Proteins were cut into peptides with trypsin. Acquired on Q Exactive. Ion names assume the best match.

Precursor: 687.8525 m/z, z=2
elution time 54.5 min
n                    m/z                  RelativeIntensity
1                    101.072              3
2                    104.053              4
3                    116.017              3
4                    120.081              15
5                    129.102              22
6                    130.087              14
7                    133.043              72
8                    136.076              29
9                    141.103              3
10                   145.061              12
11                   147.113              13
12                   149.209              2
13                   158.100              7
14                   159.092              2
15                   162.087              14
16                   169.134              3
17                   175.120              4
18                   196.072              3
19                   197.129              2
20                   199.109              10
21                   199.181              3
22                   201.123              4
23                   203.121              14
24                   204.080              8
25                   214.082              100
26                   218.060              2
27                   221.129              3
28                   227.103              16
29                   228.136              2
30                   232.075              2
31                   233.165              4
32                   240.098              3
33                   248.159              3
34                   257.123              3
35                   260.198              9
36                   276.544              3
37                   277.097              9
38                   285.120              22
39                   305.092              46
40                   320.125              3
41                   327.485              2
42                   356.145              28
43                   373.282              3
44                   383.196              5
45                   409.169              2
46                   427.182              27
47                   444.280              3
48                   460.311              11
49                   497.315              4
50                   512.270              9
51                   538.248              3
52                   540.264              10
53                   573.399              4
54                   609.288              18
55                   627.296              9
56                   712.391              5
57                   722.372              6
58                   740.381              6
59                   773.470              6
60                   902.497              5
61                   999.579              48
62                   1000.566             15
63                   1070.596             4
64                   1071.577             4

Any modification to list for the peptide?
Yes, this peptide has carbamidomethylation on C3.

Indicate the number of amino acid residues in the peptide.
Length: 13 residues.

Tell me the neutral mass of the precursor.
Neutral mass: 1373.690 Da; formula: (m/z − 1.00728) × 2.

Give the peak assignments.
| m/z | ion |
|---|---|
| 147.113 | y1 |
| 260.198 | y2 |
| 373.282 | y3 |
| 460.311 | y4 |
| 573.399 | y5 |
| 773.470 | y7 |
| 999.579 | y9 |
| 145.061 | b2 |
| 305.092 | b3 |
| 129.102 | y1-H2O |
| 130.087 | y1-NH3 |
| 277.097 | a3 |
| 356.145 | internal PEE |
| 427.182 | internal APEE |
| 540.264 | internal PEEAL |
| 627.296 | internal PEEALS |
| 133.043 | C(cam) immonium |

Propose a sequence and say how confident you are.
SGC(cam)APEEALSLIK, probability 99%

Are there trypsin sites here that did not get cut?
Zero missed sites.

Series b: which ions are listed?
b2 and b3.

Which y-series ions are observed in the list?
y1, y2, y3, y4, y5, y7 and y9.

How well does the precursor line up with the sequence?
That is an error of +3.2 ppm, since the calculated m/z is 687.8503.